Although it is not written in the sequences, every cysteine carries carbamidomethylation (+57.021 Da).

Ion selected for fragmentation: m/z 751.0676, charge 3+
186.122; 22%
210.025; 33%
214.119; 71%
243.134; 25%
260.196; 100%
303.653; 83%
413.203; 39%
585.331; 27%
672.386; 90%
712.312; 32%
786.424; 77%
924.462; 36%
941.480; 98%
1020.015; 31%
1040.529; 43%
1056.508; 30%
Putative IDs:
1. GGVMETHIVELNGKNPTVDLK	0.90
Modifications: none
Precursor error: +5.8 ppm
Intensity explained: 59%
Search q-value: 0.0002
Neutral mass: 2250.181 Da
Peak identities:
m/z 186.122: a3
m/z 214.119: b3
m/z 243.134: EL internal
m/z 260.196: y2
m/z 413.203: b8 2+
m/z 672.386: y6
m/z 712.312: b7
m/z 786.424: y7
m/z 924.462: b9

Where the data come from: Sample species: Burkholderia sp. H5.7(2011). The sample: strain: SRS-46; genome: SAMN08567954; material: cells; treatment: untreated (no uranium); dose: 0 µM uranium; time: 1 day; medium: 4 M medium with 0.04% yeast extract. The digestion used trypsin. Tandem mass spectra were obtained on Q Exactive.